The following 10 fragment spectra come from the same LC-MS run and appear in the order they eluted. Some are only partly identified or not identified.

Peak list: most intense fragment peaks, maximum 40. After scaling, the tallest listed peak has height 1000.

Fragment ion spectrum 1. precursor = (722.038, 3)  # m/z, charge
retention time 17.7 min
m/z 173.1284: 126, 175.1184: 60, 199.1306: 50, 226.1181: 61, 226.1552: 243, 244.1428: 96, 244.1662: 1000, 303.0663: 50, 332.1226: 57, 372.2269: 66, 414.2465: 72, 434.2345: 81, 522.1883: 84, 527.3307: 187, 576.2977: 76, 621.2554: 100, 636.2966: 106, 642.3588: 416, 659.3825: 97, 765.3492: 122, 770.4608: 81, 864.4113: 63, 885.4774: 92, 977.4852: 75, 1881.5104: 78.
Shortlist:
1) [Carbamidomethyl]-RVTIDKDNSTIVEGYGDPK	favoured, 75%
Assignments: y2-H2O at 226.1552; y2 at 244.1662; b3 at 414.2465; b7-H2O(2+) at 434.2345; b4 at 527.3307; y6 at 636.2966; b5 at 642.3588; y7 at 765.3492; b6 at 770.4608; y8 at 864.4113; b7 at 885.4774; y9 at 977.4852

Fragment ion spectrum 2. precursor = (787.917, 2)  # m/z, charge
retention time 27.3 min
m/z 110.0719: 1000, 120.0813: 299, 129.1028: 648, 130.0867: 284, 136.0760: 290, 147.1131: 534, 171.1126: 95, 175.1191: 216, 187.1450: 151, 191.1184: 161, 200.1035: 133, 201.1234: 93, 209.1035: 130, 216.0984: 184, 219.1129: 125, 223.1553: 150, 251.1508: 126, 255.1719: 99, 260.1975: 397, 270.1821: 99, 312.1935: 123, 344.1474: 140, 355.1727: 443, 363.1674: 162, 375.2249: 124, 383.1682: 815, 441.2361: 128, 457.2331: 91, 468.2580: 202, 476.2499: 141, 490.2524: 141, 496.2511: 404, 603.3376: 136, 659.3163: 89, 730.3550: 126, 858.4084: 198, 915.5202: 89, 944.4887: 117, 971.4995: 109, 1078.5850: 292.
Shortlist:
1) SSAHIYAQIIDDIK at M+1	secure, 99%
Modifications: none; Chemical formula: C70H112N18O23; Calculated mass: 1572.8148 Da; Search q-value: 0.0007
Assignments: immonium H at 110.0719; y1-H2O at 129.1028; y1-NH3 at 130.0867; immonium Y at 136.0760; y1 at 147.1131; int(AQ) at 200.1035; int(AH) at 209.1035; int(HI-CO) at 223.1553; int(HI) at 251.1508; y2 at 260.1975; int(IDD) at 344.1474; a4 at 355.1727; int(YAQ) at 363.1674; y3 at 375.2249; b4 at 383.1682; int(IIDD) at 457.2331; a5 at 468.2580; int(IYAQ) at 476.2499; y4 at 490.2524; b5 at 496.2511; y5 at 603.3376; b6 at 659.3163; b7 at 730.3550; b8 at 858.4084; y8 at 915.5202; b9 at 971.4995; y9 at 1078.5850

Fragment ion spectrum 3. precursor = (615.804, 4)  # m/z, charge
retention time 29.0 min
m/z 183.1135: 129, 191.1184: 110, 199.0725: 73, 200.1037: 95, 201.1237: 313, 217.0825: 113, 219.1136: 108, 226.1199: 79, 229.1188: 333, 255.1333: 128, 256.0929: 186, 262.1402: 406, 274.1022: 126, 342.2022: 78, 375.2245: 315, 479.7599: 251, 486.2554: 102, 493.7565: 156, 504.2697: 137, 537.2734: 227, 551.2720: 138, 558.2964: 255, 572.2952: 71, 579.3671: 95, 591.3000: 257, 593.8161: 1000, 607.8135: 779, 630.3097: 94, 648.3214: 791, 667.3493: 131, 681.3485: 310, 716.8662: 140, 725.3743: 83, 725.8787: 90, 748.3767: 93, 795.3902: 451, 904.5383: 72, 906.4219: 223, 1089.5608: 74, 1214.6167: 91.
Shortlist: unknown

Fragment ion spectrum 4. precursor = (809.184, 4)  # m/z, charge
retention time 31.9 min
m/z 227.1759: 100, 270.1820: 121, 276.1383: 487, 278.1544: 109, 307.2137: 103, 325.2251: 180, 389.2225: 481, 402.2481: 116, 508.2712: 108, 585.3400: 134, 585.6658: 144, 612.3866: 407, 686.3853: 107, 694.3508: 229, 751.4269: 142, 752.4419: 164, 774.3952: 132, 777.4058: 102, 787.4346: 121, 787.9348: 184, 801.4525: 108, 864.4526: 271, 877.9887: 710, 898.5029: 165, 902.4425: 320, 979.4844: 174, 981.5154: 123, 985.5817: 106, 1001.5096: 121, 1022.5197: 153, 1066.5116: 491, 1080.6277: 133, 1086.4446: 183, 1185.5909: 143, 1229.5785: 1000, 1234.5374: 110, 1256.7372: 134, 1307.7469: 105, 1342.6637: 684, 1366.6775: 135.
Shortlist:
1) VRLTN[Deamidated]GMEVTTYIPGVGHNLQEHSIVLVR	probable, 85%
Modifications: deamidation on N5; Chemical formula: C142H233N41O43S; Calculated mass: 3232.7027 Da; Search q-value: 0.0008
Assignments: b5 at 585.3400; y16(3+) at 585.6658; y13(2+) at 751.4269; y16(2+) at 877.9887; b8 at 902.4425; b9 at 1001.5096; y9 at 1080.6277; b11-H2O at 1185.5909; y11 at 1307.7469; b12 at 1366.6775

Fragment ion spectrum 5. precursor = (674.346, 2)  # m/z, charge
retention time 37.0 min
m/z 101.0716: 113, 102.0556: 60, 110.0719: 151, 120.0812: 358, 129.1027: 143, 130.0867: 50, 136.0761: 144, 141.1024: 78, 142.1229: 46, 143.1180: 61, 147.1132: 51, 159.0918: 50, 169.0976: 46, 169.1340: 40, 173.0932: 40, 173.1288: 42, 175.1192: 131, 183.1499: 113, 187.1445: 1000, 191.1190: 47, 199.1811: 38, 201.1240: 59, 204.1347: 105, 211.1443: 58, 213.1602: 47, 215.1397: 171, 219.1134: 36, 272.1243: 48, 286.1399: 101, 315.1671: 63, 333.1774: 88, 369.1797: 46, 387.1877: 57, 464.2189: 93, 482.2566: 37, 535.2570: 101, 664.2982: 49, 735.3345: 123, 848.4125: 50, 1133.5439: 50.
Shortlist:
1) TIGDLIAEAME[Carbamidomethyl]K	favoured, 75%
Assignments: immonium E at 102.0556; y1-H2O at 129.1027; y1-NH3 at 130.0867; y1 at 147.1132; a2 at 187.1445; b2 at 215.1397; int(AEA) at 272.1243; int(IGD) at 286.1399; y2-H2O at 315.1671; y2 at 333.1774; b4-H2O at 369.1797; b4 at 387.1877; y3 at 464.2189; b5-H2O at 482.2566; y4 at 535.2570; y5 at 664.2982; y6 at 735.3345; y7 at 848.4125; y10 at 1133.5439

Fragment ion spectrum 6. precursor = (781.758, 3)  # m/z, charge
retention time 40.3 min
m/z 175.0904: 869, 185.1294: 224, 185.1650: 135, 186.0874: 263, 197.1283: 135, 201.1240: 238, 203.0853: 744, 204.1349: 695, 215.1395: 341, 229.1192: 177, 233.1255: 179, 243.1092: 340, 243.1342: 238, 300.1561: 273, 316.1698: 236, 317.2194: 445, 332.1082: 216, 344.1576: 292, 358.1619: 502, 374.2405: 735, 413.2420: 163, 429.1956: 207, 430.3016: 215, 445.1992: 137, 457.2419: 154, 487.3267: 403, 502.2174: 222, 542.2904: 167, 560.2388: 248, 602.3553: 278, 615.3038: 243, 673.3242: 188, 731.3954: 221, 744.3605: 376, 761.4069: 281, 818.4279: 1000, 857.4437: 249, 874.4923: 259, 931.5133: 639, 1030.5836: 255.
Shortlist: none found

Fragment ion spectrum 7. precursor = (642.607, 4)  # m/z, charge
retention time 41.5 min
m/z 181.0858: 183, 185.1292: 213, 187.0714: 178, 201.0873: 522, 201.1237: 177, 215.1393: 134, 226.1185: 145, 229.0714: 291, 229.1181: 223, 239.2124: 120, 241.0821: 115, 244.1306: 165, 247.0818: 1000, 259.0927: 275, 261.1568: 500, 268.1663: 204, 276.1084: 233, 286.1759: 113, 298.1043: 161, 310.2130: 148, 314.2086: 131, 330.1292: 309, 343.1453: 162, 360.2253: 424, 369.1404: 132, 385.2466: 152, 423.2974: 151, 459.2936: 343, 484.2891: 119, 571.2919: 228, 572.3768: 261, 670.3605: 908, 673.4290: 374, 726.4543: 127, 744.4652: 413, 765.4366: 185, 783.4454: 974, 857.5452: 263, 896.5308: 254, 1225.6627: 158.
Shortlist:
1) [Formyl]-M[Oxidation]GKPLVIIAEEVEGEALATLVVNK	favoured, 75%
2) M[Oxidation]GK[Formyl]PLVIIAEEVEGEALATLVVNK	outside chance, 5%
Assignments (first sequence): int(IA) at 185.1292; int(EG) at 187.0714; int(AE) at 201.0873; int(EV-CO) at 201.1237; int(TL) at 215.1393; int(EV) at 229.1181; int(EE-H2O) at 241.0821; y2-NH3 at 244.1306; int(EE) at 259.0927; y2 at 261.1568; int(LAT-H2O) at 268.1663; int(LAT) at 286.1759; int(PLV) at 310.2130; int(TLV) at 314.2086; int(AEE) at 330.1292; b3-H2O at 343.1453; y3 at 360.2253; int(ATLV) at 385.2466; int(PLVI) at 423.2974; y4 at 459.2936; b9(2+) at 484.2891; b5 at 571.2919; y5 at 572.3768; b6 at 670.3605; y6 at 673.4290; y7-H2O at 726.4543; y7 at 744.4652; b7-H2O at 765.4366; b7 at 783.4454; y8 at 857.5452; b8 at 896.5308; b11 at 1225.6627

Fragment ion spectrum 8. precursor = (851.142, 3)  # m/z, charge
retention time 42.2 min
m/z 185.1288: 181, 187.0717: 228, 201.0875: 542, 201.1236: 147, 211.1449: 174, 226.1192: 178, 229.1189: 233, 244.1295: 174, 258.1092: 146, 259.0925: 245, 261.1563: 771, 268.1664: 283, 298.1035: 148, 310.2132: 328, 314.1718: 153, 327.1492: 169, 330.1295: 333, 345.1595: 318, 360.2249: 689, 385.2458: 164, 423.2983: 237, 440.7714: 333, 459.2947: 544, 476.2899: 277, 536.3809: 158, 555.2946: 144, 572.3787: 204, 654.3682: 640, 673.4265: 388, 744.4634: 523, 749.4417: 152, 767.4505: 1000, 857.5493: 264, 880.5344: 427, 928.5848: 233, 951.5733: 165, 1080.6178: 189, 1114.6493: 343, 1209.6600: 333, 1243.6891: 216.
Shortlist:
1) [Formyl]-MGKPLVIIAEEVEGEALATLVVNK	favoured, 70%
Assignments: int(IA) at 185.1288; int(EG) at 187.0717; int(AE) at 201.0875; int(EV-CO) at 201.1236; int(PL) at 211.1449; int(EV) at 229.1189; y2-NH3 at 244.1295; int(GEA) at 258.1092; int(EE) at 259.0925; y2 at 261.1563; int(PLV) at 310.2132; int(IAE) at 314.1718; b3-H2O at 327.1492; int(AEE) at 330.1295; b3 at 345.1595; y3 at 360.2249; int(ATLV) at 385.2458; int(PLVI) at 423.2983; b8(2+) at 440.7714; y4 at 459.2947; b9(2+) at 476.2899; int(PLVII) at 536.3809; b5 at 555.2946; y5 at 572.3787; b6 at 654.3682; y6 at 673.4265; y7 at 744.4634; b7-H2O at 749.4417; b7 at 767.4505; y8 at 857.5493; b8 at 880.5344; y9 at 928.5848; b9 at 951.5733; b10 at 1080.6178; y11 at 1114.6493; b11 at 1209.6600; y12 at 1243.6891

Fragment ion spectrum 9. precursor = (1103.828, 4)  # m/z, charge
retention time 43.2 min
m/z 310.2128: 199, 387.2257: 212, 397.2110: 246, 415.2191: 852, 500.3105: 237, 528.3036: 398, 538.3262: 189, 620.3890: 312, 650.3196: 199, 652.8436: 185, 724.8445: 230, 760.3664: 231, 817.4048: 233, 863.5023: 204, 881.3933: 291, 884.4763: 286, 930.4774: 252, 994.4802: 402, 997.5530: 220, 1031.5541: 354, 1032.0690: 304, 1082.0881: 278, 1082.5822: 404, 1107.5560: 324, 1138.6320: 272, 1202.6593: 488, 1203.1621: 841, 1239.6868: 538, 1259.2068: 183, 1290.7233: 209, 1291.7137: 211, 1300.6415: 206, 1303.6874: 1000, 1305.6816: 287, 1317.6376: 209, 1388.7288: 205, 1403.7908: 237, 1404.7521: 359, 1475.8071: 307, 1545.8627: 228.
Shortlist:
1) LTAEIVEQIVESDVEEFKVIYLDTATATPVILDTLEM[Oxidation]EK at M+1	uncertain, 60%
Assignments: int(PVI) at 310.2128; a4 at 387.2257; b4-H2O at 397.2110; b4 at 415.2191; a5 at 500.3105; b5 at 528.3036; int(PVILD) at 538.3262; y7 at 881.3933; b8 at 884.4763; y8-CH4SO at 930.4774; y8 at 994.4802; b9 at 997.5530; y9 at 1107.5560; y11-CH4SO at 1239.6868; y11 at 1303.6874; y23-NH3(2+) at 1305.6816; y12 at 1404.7521

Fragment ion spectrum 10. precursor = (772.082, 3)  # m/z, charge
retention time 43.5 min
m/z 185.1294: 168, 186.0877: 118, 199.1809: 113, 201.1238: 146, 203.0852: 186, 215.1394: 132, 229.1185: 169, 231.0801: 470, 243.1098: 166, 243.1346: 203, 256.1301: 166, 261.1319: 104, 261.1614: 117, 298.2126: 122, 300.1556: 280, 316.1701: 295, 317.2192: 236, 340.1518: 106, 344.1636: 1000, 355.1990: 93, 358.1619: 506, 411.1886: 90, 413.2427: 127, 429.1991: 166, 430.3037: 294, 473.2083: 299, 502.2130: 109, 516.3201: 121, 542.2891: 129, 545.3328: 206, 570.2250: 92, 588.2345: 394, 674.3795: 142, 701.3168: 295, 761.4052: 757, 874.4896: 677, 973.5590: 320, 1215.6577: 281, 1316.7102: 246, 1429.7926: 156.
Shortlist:
1) [Formyl]-AMLEDIAILTGGQVISEDLGIK	probable, 90%
Modifications: formylation on the N-terminus; Chemical formula: C101H172N24O35S; Calculated mass: 2313.2138 Da; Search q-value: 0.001
Assignments: int(IA) at 185.1294; int(GQ) at 186.0877; int(IS) at 201.1238; a2 at 203.0852; int(LT) at 215.1394; int(DI) at 229.1185; b2 at 231.0801; int(GGQ) at 243.1098; int(LE) at 243.1346; int(IAI) at 298.2126; int(DIA) at 300.1556; a3 at 316.1701; y3 at 317.2192; int(LED-H2O) at 340.1518; b3 at 344.1636; int(LED) at 358.1619; int(DIAI) at 413.2427; int(EDIA) at 429.1991; y4 at 430.3037; b4 at 473.2083; y5 at 545.3328; b5-H2O at 570.2250; b5 at 588.2345; y6 at 674.3795; b6 at 701.3168; y7 at 761.4052; y8 at 874.4896; y9 at 973.5590; y12 at 1215.6577; y13 at 1316.7102; y14 at 1429.7926

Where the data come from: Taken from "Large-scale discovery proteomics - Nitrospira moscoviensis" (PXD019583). Sampled organism(s): Nitrospira moscoviensis. Sample details: strain: M-1; genome: NZ_CP011801.1; material: cells; medium: NOB mineral salts medium with nitrite; setting: membrane bioreactor, steady state; extract: membrane protein fraction (DDM solubilised). Protease: trypsin. Acquisition was done on Q Exactive.